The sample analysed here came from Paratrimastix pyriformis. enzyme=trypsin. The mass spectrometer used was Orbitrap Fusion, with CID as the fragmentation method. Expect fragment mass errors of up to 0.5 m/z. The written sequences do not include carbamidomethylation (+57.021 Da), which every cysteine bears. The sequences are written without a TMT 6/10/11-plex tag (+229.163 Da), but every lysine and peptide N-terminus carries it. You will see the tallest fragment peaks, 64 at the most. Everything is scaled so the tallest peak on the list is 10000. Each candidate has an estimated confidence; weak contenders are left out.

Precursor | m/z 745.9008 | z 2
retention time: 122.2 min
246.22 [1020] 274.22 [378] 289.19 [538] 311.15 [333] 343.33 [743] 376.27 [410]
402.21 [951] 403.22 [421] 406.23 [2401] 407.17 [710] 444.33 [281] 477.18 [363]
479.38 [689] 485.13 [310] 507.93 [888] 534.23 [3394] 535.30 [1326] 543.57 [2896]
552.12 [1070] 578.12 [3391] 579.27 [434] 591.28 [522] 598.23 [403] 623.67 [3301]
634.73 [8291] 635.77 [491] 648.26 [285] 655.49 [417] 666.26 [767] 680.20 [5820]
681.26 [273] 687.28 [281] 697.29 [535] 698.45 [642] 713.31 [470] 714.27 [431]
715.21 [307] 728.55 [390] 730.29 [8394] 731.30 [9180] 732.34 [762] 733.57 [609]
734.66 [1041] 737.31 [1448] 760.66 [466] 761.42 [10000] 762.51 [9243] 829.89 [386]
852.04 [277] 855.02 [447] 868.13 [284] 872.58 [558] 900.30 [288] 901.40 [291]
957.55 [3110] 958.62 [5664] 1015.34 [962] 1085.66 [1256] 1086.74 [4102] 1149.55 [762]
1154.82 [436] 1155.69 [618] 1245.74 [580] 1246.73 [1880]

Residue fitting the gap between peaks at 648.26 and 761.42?
They sit 113.16 apart, and that matches leucine or isoleucine (L/I) (residue mass 113.08).

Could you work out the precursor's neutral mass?
1489.787 Da, found by subtracting 1.00728 from the m/z and multiplying the difference by 2.

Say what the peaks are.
{"y2 +IN": 246.22, "y3 +C": 406.23, "y4 +A": 477.18, "y5 +G": 534.23, "y7 +PV": 730.29, "b1 +I": 343.33, "b2 +T": 444.33, "b3 +M[+15.9949]": 591.28, "b4 +G": 648.26, "b5 +L": 761.42, "b7 +PV": 957.55, "b9 +GA": 1085.66, "b10 +C": 1245.74, "y7-NH3": 713.31, "y3 isotope": 407.17, "y5 isotope": 535.30}

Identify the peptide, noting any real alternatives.
ITM[+15.9949]GLPVGACIN
Match confidence: very high
Also possible: nothing close

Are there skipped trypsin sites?
It has none.

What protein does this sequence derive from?
60S ribosomal protein L23 (PAPYR_3987, A0ABQ8UN69), residues 398 to 409.